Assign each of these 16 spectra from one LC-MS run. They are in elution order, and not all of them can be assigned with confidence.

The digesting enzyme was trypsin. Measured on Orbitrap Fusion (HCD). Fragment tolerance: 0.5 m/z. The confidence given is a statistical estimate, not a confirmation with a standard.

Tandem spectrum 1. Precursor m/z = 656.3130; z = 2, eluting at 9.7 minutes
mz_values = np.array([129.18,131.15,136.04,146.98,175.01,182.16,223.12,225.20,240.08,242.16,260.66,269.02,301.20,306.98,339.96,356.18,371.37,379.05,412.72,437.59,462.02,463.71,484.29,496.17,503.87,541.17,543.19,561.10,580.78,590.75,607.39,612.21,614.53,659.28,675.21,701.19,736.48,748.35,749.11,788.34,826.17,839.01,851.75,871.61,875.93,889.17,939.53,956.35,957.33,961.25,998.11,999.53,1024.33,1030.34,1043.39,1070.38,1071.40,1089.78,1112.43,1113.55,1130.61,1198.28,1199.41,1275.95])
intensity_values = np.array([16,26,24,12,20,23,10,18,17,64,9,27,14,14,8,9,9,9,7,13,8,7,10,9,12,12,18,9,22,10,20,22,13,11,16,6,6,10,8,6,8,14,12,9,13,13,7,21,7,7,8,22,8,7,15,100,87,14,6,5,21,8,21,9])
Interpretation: no peptide assigned

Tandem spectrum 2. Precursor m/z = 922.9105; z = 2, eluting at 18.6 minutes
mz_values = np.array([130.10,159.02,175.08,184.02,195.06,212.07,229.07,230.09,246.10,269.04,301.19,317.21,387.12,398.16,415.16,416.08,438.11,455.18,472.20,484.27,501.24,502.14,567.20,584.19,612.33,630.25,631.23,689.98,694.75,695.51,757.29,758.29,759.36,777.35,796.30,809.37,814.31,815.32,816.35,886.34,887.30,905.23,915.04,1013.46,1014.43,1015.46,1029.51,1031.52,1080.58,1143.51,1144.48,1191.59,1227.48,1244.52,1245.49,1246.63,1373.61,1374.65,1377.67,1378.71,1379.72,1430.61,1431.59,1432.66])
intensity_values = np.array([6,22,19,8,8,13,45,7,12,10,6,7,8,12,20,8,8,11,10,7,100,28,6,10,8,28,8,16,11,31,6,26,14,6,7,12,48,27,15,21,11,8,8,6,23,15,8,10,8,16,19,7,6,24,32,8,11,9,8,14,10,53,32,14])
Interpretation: NNWGQ(deam)TEQQQEPSAAR
Estimated confidence: 90%
Other possibilities: NNWGQTEQ(deam)QQEPSAAR 5%
What each peak is under the best match: 159.02 imm W; 175.08 y_1; 212.07 b_2-NH3; 229.07 b_2; 246.10 y_2; 317.21 y_3; 398.16 b_3-NH3; 415.16 b_3; 416.08 b_3+i; 455.18 b_4-NH3; 472.20 b_4; 484.27 y_5-NH3; 501.24 y_5; 502.14 y_5+i; 584.19 b_5-NH3; 612.33 y_6-H2O; 630.25 y_6; 631.23 y_6+i; 758.29 y_7; 759.36 y_7+i; 809.37 y_14^2; 814.31 b_7-NH3; 815.32 b_7-NH3+i; 886.34 y_8; 887.30 y_8+i; 1014.43 y_9; 1015.46 y_9+i; 1143.51 y_10; 1227.48 y_11-NH3; 1244.52 y_11; 1373.61 y_12; 1374.65 y_12+i; 1430.61 y_13; 1431.59 y_13+i

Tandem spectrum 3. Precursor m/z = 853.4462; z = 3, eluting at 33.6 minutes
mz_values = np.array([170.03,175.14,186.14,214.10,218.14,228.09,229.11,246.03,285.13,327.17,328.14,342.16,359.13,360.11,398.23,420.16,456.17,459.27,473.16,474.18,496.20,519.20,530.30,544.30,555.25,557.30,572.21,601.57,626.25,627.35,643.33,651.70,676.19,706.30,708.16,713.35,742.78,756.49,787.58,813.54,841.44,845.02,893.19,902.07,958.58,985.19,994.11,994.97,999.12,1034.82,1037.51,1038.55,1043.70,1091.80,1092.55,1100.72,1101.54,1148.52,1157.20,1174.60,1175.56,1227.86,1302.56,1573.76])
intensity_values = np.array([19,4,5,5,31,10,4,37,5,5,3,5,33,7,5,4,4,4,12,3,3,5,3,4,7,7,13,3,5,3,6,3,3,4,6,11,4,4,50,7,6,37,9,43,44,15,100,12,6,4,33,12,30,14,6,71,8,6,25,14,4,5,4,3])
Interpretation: NMINVALNN(deam)GTLQHPVKGVHTGSR
Estimated confidence: 98%
What each peak is: 175.14 y_1; 218.14 a_2; 228.09 b_2-H2O; 246.03 b_2; 342.16 b_3-NH3; 359.13 b_3; 360.11 b_3+i; 420.16 y_4; 456.17 b_4-NH3; 473.16 b_4; 474.18 b_4+i; 555.25 b_5-NH3; 557.30 y_5; 572.21 b_5; 626.25 b_6-NH3; 651.70 y_12^2; 713.35 y_7; 756.49 b_7; 787.58 y_15^2; 841.44 y_8; 845.02 y_16^2; 893.19 y_17-H2O^2; 902.07 y_17^2; 958.58 y_18^2; 985.19 y_19-H2O^2; 994.11 y_19^2; 1037.51 y_10; 1038.55 y_10+i; 1043.70 y_20^2; 1091.80 y_21-H2O^2; 1100.72 y_21^2; 1157.20 y_22^2; 1174.60 y_11; 1175.56 y_11+i; 1302.56 y_12; 1573.76 y_15

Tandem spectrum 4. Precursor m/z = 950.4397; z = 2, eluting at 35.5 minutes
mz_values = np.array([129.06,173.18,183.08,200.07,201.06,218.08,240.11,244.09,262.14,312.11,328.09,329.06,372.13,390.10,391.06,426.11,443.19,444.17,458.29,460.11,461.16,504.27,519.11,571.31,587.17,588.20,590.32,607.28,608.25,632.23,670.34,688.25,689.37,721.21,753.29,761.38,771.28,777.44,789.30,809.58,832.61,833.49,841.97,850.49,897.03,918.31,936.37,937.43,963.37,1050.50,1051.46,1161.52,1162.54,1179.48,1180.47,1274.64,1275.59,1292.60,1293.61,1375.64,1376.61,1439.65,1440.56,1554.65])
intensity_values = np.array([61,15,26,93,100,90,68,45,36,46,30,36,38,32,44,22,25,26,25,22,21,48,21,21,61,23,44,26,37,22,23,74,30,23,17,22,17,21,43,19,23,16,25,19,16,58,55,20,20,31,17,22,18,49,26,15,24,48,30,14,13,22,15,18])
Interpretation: VTEKETTFNELM(ox)N(deam)QQA
Estimated confidence: 70%
Other possibilities: VTEKETTFNELM(ox)NQ(deam)QA 30%
What each peak is under the best match: 173.18 a_2; 183.08 b_2-H2O; 200.07 y_2-H2O; 201.06 b_2; 218.08 y_2; 312.11 b_3-H2O; 328.09 y_3-H2O; 329.06 y_3-NH3; 443.19 y_4-H2O; 444.17 y_4-NH3; 458.29 b_4; 461.16 y_4; 587.17 b_5; 588.20 b_5+i; 590.32 b_10^2; 608.25 y_5; 670.34 b_6-H2O; 688.25 b_6; 689.37 b_6+i; 721.21 y_6; 761.38 a_7; 771.28 b_7-H2O; 789.30 b_7; 850.49 y_14^2 or y_7; 936.37 b_8; 937.43 b_8+i; 1050.50 b_9; 1051.46 b_9+i; 1161.52 b_10-H2O; 1162.54 b_10-H2O+i; 1179.48 b_10; 1180.47 b_10+i; 1274.64 b_11-H2O; 1275.59 b_11-NH3; 1292.60 b_11; 1293.61 b_11+i; 1439.65 b_12; 1440.56 b_12+i; 1554.65 b_13

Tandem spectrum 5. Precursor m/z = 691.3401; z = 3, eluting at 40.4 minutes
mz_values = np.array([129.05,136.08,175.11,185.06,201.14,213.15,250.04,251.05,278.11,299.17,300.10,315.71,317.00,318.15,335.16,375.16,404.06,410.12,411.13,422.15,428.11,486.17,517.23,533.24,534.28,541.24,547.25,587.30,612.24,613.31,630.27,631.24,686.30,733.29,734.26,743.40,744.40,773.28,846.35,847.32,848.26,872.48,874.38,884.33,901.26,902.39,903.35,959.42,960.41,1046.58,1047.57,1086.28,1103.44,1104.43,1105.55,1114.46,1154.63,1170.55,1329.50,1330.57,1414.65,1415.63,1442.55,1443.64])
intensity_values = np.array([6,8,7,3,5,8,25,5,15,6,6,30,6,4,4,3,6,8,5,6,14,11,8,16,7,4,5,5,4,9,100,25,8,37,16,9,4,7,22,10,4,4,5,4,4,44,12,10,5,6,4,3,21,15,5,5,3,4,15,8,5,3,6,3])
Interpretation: RDVN(deam)TVSEPDSQIPPGFRG
Estimated confidence: 95%
What each peak is: 129.05 a_1; 315.71 y_6^2; 486.17 b_4; 533.24 y_5; 534.28 y_5+i; 587.30 b_5; 612.24 y_6-H2O; 613.31 y_6-NH3; 630.27 y_6; 631.24 y_6+i; 686.30 b_6; 743.40 y_7; 744.40 y_7+i; 773.28 b_7; 874.38 a_8; 884.33 b_8-H2O; 902.39 b_8; 903.35 b_8+i; 1114.46 b_10; 1170.55 y_11; 1329.50 b_12; 1330.57 b_12+i; 1442.55 b_13; 1443.64 b_13+i

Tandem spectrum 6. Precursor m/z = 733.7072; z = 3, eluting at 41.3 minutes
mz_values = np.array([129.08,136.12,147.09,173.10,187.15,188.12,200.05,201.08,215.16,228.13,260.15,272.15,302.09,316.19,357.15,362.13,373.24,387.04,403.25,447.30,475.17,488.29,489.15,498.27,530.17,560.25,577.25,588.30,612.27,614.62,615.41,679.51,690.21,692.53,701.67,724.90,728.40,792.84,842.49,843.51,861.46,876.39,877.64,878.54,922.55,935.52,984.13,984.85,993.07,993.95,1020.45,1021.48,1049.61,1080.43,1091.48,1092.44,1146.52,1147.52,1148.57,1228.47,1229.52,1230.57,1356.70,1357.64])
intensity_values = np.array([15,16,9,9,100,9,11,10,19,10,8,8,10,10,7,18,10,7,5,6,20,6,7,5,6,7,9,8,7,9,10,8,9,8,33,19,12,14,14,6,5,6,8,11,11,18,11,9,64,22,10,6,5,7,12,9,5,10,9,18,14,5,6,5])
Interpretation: TLN(deam)DAVEVKHADNTLTFGPR
Estimated confidence: 95%
What each peak is: 187.15 a_2; 215.16 b_2; 272.15 y_2; 302.09 a_3; 560.25 y_5-NH3; 577.25 y_5; 614.62 y_11^2; 690.21 y_6; 728.40 y_13^2; 792.84 y_14^2; 842.49 y_15^2; 935.52 y_17^2; 984.13 y_18-H2O^2; 993.07 y_18^2; 1020.45 y_9; 1021.48 y_9+i; 1049.61 y_19^2; 1091.48 y_10; 1092.44 y_10+i; 1228.47 y_11; 1229.52 y_11+i; 1356.70 y_12; 1357.64 y_12+i

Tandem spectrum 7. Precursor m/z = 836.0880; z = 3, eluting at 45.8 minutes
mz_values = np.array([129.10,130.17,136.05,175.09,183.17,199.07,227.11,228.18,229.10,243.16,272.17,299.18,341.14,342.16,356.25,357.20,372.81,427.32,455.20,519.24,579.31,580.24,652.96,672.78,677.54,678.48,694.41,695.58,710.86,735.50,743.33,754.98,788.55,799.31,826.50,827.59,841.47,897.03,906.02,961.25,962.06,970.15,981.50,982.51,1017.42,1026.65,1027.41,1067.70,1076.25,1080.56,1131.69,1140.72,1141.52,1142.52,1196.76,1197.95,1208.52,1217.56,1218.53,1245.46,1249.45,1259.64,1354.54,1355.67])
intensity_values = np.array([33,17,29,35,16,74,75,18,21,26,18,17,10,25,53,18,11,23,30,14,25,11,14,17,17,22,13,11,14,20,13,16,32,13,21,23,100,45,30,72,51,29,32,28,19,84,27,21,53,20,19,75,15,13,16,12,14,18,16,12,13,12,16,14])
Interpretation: ILEVLQEPDN(deam)HHVSAEDLYKR
Estimated confidence: 85%
Other possibilities: something unlisted 15%
What each peak is: 136.05 imm Y; 175.09 y_1; 199.07 a_2; 227.11 b_2; 356.25 b_3; 357.20 b_3+i; 455.20 b_4; 579.31 y_4; 580.24 y_4+i; 694.41 y_5; 735.50 y_12^2; 841.47 y_14^2; 897.03 y_15-H2O^2; 906.02 y_15^2; 970.15 y_16^2; 981.50 y_8; 1017.42 y_17-H2O^2; 1026.65 y_17^2; 1076.25 y_18^2; 1080.56 y_9; 1131.69 y_19-H2O^2; 1140.72 y_19^2; 1217.56 y_10; 1218.53 y_10+i; 1354.54 y_11; 1355.67 y_11+i

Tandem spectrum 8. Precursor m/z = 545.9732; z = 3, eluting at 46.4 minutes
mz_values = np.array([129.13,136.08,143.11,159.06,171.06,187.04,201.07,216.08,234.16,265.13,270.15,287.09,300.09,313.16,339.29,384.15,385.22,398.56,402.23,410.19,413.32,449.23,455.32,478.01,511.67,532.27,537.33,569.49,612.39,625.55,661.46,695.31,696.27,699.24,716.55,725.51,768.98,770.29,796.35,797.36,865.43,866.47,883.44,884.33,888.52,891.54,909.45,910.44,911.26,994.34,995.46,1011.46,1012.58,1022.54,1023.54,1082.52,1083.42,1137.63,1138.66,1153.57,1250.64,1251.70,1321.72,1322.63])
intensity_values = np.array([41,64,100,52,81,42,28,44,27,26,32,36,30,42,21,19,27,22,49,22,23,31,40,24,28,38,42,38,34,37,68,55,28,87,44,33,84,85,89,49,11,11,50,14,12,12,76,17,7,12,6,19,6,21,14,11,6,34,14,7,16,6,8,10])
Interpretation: none found

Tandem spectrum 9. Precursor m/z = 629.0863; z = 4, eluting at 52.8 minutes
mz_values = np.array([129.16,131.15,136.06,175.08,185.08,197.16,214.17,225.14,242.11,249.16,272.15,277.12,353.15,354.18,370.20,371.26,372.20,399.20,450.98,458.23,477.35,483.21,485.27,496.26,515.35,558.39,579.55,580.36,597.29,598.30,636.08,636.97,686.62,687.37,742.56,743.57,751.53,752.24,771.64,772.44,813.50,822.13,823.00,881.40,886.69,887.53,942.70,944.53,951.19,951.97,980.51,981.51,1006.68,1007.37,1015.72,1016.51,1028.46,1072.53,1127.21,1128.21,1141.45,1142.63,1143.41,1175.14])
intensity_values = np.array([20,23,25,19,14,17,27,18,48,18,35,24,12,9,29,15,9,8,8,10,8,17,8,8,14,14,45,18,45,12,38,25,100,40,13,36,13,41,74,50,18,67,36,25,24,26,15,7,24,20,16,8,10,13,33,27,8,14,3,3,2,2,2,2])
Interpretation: LQQIEEETGLTIEQ(deam)VKDINRR
Estimated confidence: 70%
Other possibilities: LQQIEEETGLTIEQVKDIN(deam)RR 15%; LQQ(deam)IEEETGLTIEQVKDINRR 5%
What each peak is under the best match: 175.08 y_1; 214.17 a_2; 225.14 b_2-NH3; 242.11 b_2; 353.15 b_3-NH3; 370.20 b_3; 450.98 y_7^2; 483.21 b_4; 496.26 y_12^3; 515.35 y_8^2 or y_13^3; 558.39 y_4; 636.08 y_10^2; 686.62 y_11^2; 743.57 y_12^2; 771.64 y_13^2; 813.50 y_14-H2O^2; 822.13 y_14^2; 942.70 y_16-H2O^2; 1015.72 y_17^2; 1028.46 b_9; 1072.53 y_18^2; 1141.45 b_10

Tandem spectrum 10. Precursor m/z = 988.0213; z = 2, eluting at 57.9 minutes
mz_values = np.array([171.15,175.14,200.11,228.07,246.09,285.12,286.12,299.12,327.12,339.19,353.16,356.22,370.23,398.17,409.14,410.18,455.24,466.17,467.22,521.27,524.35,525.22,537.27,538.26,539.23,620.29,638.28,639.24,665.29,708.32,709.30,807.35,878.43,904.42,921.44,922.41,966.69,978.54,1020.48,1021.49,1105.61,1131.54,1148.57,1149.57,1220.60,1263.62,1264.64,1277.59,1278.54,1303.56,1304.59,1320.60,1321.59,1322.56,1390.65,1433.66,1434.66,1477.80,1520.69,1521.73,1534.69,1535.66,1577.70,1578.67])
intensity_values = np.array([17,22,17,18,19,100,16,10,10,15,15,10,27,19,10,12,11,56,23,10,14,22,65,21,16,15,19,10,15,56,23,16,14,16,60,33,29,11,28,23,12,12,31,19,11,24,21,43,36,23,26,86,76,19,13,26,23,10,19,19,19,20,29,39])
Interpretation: VANLGSLGDQVNVK(carb)AGYAR
Estimated confidence: 90%
What each peak is: 171.15 b_2; 175.14 y_1; 228.07 y_2-H2O; 246.09 y_2; 285.12 b_3; 370.23 a_4; 398.17 b_4; 409.14 y_3; 455.24 b_5; 466.17 y_4; 467.22 y_4+i; 524.35 b_6-H2O; 525.22 b_6-NH3; 537.27 y_5; 538.26 y_5+i; 638.28 b_7-NH3; 639.24 b_7-NH3+i; 708.32 y_6; 709.30 y_6+i; 807.35 y_7; 904.42 y_8-NH3; 921.44 y_8; 922.41 y_8+i; 1020.48 y_9; 1021.49 y_9+i; 1131.54 y_10-NH3; 1148.57 y_10; 1149.57 y_10+i; 1263.62 y_11; 1264.64 y_11+i; 1303.56 y_12-NH3; 1320.60 y_12; 1321.59 y_12+i; 1433.66 y_13; 1434.66 y_13+i; 1520.69 y_14; 1521.73 y_14+i; 1577.70 y_15

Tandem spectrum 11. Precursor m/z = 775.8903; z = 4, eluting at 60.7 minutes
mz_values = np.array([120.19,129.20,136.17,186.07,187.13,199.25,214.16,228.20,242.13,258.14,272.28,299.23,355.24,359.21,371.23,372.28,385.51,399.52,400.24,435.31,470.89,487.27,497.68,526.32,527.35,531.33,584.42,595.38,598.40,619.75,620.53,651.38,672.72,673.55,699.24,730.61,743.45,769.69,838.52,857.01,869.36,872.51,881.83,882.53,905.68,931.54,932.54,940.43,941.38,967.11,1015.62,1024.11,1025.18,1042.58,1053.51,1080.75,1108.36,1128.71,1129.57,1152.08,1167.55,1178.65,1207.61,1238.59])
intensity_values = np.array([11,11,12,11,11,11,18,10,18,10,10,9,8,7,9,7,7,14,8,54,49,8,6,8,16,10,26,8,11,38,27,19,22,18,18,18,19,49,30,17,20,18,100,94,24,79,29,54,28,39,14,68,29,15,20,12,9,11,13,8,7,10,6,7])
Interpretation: RHDEIFAAINAVSESDAQTRQQAAAIMR picked at isotope +1
Estimated confidence: 90%
What each peak is: 120.19 imm F; 129.20 a_1; 435.31 b_7^2; 470.89 b_8^2; 527.35 b_9^2; 584.42 b_10^2; 619.75 b_11^2; 651.38 b_5; 730.61 y_13^2; 743.45 y_7-NH3; 838.52 y_15^2; 869.36 b_7; 881.83 y_16^2; 931.54 y_17^2; 940.43 b_8; 941.38 b_8+i; 967.11 y_18^2; 1024.11 y_19^2; 1053.51 b_9; 1080.75 y_20^2; 1152.08 y_22^2; 1167.55 b_10; 1238.59 b_11

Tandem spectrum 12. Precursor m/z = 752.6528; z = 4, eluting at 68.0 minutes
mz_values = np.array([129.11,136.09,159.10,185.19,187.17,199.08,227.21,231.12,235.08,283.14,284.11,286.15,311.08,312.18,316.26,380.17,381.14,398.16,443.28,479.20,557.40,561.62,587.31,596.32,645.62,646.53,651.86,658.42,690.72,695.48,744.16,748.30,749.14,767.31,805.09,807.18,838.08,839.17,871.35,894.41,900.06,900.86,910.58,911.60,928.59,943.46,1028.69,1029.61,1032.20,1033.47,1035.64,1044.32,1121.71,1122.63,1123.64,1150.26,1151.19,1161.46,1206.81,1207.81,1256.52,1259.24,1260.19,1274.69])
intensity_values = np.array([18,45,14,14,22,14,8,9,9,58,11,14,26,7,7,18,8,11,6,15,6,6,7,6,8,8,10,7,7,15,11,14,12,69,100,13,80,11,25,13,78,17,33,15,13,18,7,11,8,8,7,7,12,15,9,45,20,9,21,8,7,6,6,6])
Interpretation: YFSVVIGGDDVQN(deam)KKPHPDPLLLVAER
Estimated confidence: 60%
Other possibilities: YFSVVIGGDDVQ(deam)NKKPHPDPLLLVAER 30%
What each peak is under the best match: 136.09 imm Y; 283.14 a_2; 286.15 y_2-H2O; 311.08 b_2; 380.17 b_3-H2O; 398.16 b_3; 479.20 b_4-H2O; 587.31 y_5; 596.32 b_5; 690.72 y_18^3; 767.31 y_21^3; 805.09 y_22^3; 807.18 y_14^2; 838.08 y_23^3; 900.06 y_25^3; 910.58 y_8; 911.60 y_8+i; 928.59 y_16^2; 943.46 b_17^2; 1121.71 y_20^2; 1122.63 y_10; 1123.64 y_10+i; 1150.26 y_21^2; 1206.81 y_22^2; 1256.52 y_23^2

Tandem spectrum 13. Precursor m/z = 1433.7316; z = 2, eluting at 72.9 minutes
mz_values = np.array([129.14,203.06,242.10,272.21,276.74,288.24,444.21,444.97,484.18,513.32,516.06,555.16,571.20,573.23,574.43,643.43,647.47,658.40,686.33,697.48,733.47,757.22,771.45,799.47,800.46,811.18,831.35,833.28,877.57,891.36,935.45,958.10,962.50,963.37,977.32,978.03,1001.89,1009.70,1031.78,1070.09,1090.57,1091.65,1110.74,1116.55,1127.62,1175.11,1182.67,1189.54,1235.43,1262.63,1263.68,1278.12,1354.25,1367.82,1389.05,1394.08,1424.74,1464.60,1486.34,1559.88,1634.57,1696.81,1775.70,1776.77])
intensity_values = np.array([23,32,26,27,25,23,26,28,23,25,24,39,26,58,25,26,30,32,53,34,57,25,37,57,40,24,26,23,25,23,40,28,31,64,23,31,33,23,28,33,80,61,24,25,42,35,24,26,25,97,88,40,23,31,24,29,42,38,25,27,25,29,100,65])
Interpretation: AMLKELIYQPTLTEADLSDEQTVTR picked at isotope +1
Estimated confidence: 90%
What each peak is: 203.06 b_2; 288.24 a_3; 444.21 b_4; 573.23 b_5; 574.43 b_5+i; 658.40 a_6; 686.33 b_6; 733.47 y_6; 771.45 a_7; 799.47 b_7; 831.35 y_7-NH3; 935.45 y_8; 962.50 b_8; 1009.70 b_18^2; 1090.57 b_9; 1091.65 b_9+i; 1464.60 y_13; 1775.70 y_16; 1776.77 y_16+i

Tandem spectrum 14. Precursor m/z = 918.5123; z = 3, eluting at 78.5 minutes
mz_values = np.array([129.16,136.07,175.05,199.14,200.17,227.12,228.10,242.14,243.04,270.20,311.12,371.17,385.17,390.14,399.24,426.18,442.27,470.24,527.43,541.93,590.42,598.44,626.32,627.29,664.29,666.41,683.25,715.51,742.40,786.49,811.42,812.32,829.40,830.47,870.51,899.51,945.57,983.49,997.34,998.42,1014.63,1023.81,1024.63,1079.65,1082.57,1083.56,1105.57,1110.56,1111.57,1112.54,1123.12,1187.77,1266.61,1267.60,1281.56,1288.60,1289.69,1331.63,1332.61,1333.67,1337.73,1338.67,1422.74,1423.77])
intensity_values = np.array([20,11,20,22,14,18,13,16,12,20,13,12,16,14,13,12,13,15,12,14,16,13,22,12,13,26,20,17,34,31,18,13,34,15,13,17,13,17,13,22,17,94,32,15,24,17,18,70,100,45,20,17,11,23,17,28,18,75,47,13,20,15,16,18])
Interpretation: NKPATLSTGLVIQVPEYLSPGEK(carb)IR
Estimated confidence: 85%
Other possibilities: something unlisted 15%
What each peak is: 136.07 imm Y; 175.05 y_1; 270.20 y_2-H2O; 442.27 y_3-NH3; 541.93 b_11^2; 598.44 b_12^2; 666.41 y_11^2; 742.40 y_6; 811.42 y_7-H2O; 829.40 y_7; 830.47 y_7+i; 870.51 b_9; 983.49 b_10; 1082.57 b_11; 1105.57 y_9; 1331.63 y_11; 1332.61 y_11+i; 1422.74 b_14; 1423.77 b_14+i

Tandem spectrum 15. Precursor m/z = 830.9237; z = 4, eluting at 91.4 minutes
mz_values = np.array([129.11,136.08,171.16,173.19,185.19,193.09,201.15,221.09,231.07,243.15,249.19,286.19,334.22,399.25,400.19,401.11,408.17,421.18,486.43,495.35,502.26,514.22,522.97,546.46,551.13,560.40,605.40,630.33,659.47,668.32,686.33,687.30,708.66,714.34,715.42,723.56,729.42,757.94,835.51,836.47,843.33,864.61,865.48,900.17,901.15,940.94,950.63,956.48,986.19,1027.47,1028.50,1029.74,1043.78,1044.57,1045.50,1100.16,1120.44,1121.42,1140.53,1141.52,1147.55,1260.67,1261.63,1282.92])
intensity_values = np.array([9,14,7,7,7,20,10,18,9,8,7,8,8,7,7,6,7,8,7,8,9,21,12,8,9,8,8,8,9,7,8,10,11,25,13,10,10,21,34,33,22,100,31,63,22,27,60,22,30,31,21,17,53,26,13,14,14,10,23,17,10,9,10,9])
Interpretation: TETKDFLPGMLDATAGGVVQADEQLLESARR picked at isotope +2
Estimated confidence: 90%
What each peak is: 231.07 b_2; 495.35 b_9^2; 708.66 y_12^2; 714.34 y_6-NH3; 715.42 y_6-NH3+i; 757.94 y_13^2; 835.51 b_7; 864.61 y_16^2; 900.17 y_17^2; 950.63 y_18^2; 986.19 y_19^2; 1043.78 y_20^2; 1100.16 y_21^2; 1120.44 b_10; 1121.42 b_10+i

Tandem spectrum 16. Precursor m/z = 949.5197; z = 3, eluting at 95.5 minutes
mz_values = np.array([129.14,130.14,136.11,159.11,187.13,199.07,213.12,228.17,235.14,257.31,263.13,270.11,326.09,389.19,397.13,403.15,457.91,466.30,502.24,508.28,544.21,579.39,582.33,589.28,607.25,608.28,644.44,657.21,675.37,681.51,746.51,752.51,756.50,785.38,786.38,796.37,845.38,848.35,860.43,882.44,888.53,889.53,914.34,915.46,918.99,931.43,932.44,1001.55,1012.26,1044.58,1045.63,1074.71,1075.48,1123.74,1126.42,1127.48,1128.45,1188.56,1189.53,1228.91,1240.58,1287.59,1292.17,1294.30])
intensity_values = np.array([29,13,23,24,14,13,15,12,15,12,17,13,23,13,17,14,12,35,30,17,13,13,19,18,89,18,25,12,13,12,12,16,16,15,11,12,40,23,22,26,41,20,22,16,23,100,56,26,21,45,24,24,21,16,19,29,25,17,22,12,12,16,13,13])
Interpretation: HTGLVVPLDAANVDTDAIIPK(carb)QFLQK
Estimated confidence: 40%
Other possibilities: something unlisted 60%
What each peak is: 466.30 y_7^2; 502.24 b_10^2; 508.28 b_5; 579.39 y_9^2 or a_6; 589.28 b_6-H2O; 607.25 b_6; 608.28 b_6+i; 644.44 b_13^2; 752.51 b_15^2; 845.38 b_17^2; 931.43 y_7; 1044.58 y_8; 1045.63 y_8+i; 1188.56 b_12; 1287.59 b_13